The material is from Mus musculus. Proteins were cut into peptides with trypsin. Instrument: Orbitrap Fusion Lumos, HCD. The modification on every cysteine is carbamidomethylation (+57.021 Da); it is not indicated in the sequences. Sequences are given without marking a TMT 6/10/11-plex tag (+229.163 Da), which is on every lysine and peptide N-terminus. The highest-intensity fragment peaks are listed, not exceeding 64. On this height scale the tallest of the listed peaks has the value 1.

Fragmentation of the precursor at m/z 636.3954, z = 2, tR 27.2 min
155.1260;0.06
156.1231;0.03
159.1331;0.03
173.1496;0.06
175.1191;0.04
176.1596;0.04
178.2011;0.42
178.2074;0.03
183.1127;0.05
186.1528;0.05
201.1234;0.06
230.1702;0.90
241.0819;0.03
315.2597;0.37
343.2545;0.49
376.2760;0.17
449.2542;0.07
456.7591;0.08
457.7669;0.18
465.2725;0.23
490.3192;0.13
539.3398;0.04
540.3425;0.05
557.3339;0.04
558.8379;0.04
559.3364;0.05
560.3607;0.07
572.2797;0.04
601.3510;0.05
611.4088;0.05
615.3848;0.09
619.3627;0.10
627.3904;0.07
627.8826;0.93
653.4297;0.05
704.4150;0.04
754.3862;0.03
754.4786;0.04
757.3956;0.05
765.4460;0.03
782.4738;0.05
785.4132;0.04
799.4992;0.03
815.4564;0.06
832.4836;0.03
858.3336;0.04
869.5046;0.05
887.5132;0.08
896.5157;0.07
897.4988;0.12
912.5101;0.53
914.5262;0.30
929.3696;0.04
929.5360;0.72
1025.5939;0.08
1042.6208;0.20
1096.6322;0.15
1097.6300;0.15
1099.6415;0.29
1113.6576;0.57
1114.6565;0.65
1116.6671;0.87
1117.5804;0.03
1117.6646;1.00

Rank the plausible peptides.
LPGRENK
Confidence: good, 95%
Also possible: n/a

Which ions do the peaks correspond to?
tag ion 230.1702
a1 315.2597
b1 343.2545
y1 376.2760
y6-NH3++ 456.7591
y6++ 465.2725
y2 490.3192
y3-H2O 601.3510
y3 619.3627
prec-H2O++ 627.3904
prec-NH3++ 627.8826
b4 653.4297
a5 754.4786
b5-NH3 765.4460
b5 782.4738
y5-NH3 815.4564
y5 832.4836
b6 896.5157
y6-NH3 912.5101
y6 929.5360

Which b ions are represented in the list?
b1, b4, b5 and b6.

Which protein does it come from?
Large ribosomal subunit protein eL18 (Rpl18, P35980), residues 72 to 78.